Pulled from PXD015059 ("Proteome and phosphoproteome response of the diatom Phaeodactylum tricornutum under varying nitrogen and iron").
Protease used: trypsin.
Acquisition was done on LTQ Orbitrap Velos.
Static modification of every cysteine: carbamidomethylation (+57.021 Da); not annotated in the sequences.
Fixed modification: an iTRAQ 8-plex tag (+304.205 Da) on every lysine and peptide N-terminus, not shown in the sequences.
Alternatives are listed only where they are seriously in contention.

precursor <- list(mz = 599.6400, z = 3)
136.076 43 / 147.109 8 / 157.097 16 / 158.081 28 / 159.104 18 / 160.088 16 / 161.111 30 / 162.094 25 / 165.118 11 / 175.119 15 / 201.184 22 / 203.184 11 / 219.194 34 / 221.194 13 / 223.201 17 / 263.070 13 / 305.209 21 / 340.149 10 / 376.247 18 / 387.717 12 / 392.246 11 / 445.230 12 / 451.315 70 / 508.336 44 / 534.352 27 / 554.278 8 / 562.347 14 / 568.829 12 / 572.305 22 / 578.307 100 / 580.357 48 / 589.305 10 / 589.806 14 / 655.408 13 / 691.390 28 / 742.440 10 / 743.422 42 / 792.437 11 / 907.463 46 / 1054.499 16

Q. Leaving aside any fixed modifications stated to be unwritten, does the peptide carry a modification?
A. Yes, the following: oxidation on M7.

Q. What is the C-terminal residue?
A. K (lysine).

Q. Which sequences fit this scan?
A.
1) ASDLTDM[+15.9949]YEK: firm, 99%

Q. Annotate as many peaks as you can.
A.
451.315  y1
580.357  y2
743.422  y3
376.247  b1
578.307  b3
691.390  b4
792.437  b5
907.463  b6
1054.499  b7
562.347  y2-18
263.070  internal-DM[+15.9949]
136.076  imm. Y
305.209  whole tag